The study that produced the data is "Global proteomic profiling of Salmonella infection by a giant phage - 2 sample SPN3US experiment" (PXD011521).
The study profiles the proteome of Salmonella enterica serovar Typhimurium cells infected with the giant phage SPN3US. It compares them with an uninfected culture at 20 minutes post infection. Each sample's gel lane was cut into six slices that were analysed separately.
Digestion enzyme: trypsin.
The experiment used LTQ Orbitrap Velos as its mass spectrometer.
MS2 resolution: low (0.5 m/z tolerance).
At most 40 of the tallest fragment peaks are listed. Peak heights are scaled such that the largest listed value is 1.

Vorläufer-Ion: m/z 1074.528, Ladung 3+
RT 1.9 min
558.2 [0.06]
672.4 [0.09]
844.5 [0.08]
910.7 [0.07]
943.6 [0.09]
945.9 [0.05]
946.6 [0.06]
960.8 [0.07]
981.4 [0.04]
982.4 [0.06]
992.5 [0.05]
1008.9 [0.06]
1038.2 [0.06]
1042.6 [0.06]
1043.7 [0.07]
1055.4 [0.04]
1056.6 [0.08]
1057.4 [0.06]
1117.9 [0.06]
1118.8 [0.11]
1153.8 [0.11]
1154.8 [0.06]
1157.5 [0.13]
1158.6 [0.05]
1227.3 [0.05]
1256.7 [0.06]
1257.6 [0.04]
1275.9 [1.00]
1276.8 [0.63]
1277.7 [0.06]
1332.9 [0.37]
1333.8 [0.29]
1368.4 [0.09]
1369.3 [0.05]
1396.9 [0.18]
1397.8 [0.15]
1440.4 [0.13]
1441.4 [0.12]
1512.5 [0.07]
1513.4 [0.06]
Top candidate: [+26.0157]-TAGSSGANPFAC[+57.0215]IAAGIASLWGPAHGGANEAALK - unlikely, 35%
Measured neutral mass: 3220.562 Da
Peak identities: {"b7": 558.2, "b8": 672.4, "y19^2": 910.7, "y20^2": 945.9, "y30^3": 960.8, "y21^2": 981.4, "y22^2": 1038.2, "y23^2": 1117.9, "y24^2": 1153.8, "y25^2": 1227.3, "y26^2": 1275.9, "y27^2": 1332.9, "y28^2": 1368.4, "y29^2": 1396.9, "y30^2": 1440.4, "y32^2": 1512.5}